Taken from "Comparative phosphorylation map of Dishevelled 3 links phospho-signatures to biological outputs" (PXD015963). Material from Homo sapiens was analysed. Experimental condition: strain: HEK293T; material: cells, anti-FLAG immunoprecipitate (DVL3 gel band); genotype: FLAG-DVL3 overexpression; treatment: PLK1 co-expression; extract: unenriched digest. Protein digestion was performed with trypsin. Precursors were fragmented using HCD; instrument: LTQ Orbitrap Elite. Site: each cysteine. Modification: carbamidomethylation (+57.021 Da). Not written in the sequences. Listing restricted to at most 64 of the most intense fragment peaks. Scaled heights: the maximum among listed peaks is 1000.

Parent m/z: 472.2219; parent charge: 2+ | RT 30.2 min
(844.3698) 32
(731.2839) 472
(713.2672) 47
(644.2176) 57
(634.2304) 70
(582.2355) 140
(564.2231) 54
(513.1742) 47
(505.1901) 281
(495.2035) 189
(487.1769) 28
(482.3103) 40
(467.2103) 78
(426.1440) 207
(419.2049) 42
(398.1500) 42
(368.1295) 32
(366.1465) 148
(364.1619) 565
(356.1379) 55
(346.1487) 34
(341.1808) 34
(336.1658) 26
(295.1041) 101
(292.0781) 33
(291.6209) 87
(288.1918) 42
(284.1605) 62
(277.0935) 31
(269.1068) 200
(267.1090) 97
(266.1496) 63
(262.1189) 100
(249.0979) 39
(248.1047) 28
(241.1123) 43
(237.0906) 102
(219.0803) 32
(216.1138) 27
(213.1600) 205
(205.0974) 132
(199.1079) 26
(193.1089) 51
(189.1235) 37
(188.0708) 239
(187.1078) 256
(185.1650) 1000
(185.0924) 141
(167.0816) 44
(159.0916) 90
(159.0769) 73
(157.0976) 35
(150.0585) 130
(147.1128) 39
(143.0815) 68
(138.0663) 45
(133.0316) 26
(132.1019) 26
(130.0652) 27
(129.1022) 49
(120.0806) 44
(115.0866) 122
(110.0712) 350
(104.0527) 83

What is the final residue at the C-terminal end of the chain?
Methionine (M).

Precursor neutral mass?
By the relation M = (m/z − 1.00728) × 2, M is 942.429 Da.

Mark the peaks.
y1 150.0585; y2 237.0906; y3 368.1295; y4 505.1901; y5 634.2304; y6 731.2839; y6(2+) 366.1465; y7 844.3698; b2 213.1600; y2-H2O 219.0803; y4-H2O 487.1769; a2 185.1650; HM-CO internal 241.1123; EH-H2O internal 249.0979; EH internal 267.1090; HM internal 269.1068; PEH-H2O internal 346.1487; HMS internal 356.1379; PEH internal 364.1619; EHM internal 398.1500; PEHM internal 495.2035; PEHMS internal 582.2355; M immonium 104.0527; H immonium 110.0712

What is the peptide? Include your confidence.
VLPEHMSM, very strong, 99%

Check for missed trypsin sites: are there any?
None present.